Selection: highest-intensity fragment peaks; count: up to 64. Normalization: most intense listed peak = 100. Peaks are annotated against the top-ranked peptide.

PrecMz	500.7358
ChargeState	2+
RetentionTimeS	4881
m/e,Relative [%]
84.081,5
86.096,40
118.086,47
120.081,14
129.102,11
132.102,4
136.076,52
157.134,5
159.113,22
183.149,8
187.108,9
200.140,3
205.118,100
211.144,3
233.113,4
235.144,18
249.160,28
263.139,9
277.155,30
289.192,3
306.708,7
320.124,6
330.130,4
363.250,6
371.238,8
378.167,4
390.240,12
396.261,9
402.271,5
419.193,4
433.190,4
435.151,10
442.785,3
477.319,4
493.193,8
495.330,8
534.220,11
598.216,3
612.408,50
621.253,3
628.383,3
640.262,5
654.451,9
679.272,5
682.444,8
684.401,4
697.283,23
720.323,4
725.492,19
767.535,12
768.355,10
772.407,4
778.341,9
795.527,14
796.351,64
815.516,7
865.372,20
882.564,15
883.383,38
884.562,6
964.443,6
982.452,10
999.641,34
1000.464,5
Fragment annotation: 118.086 = y1 +V, 205.118 = y2 +S, 263.139 = b2 +YV, 378.167 = b3 +D, 493.193 = b4 +D, 640.262 = b5 +F, 697.283 = b6 +G, 796.351 = b7 +V, 883.383 = b8 +S, 187.108 = y2-H2O, 720.323 = y7-H2O, 679.272 = b6-H2O, 778.341 = b7-H2O, 865.372 = b8-H2O, 235.144 = a2, 768.355 = a7, 1000.464 = prec, 320.124 = DFG internal, 330.130 = VDD internal, 419.193 = DFGV internal, 435.151 = DDFG internal, 120.081 = imm F, 136.076 = imm Y
Best hit: YVDDFGVSV
Est. probability: 99%
Also possible: n/a
Calculated monoisotopic mass: 999.4549 Da; Precursor error: +2.1 ppm; Bonds covered: 7 of 8; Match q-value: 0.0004; Neutral mass: 999.457 Da; Residues the ladder does not order: Y1-V2
Looks chimeric with: YLLPIGKVV (2+, m/z 501.32): 277.155 = b2, 390.240 = b3, 402.271 = y4, 612.408 = y6, 725.492 = y7, 884.562 = b8

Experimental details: Taxon: Homo sapiens. Recorded for this sample: run type: fraction series; strain: SK-N-MC expressing HLA-A*02:01; material: cells; health: Ewing sarcoma; treatment: untreated; extract: HLA class I peptides (bb7.2 immunoprecipitation); fraction: 2. No enzymatic digestion preceded the measurement of these peptides. Measured on Orbitrap Fusion.